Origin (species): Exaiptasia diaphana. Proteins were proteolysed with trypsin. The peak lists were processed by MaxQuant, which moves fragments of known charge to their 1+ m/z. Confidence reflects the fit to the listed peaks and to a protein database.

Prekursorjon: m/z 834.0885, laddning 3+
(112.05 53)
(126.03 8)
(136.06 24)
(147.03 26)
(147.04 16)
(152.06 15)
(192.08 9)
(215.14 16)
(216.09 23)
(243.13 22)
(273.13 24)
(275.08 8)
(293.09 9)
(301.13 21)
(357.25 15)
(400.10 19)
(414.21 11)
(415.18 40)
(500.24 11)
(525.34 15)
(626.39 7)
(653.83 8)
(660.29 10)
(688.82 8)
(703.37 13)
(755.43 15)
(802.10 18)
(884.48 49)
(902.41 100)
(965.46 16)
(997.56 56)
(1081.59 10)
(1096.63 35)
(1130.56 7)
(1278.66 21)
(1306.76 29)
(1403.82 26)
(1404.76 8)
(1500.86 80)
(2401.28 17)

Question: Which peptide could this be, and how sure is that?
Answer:
* IEAART(ph)PT(ph)PPPIVIEETPAPLK - 99%

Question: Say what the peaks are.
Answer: 902.41 (b8-H3PO4), 1500.86 (y14), 997.56 (y9), 884.48 (y8), 1096.63 (y10), 1306.76 (y12), 1403.82 (y13), 243.13 (b2), 215.14 (a2), 755.43 (y7), 525.34 (y5), 357.25 (y3), 703.37 (b13-H3PO4 2+), 500.24 (b9-H3PO4 2+), 653.83 (b12-H3PO4 2+), 626.39 (y6)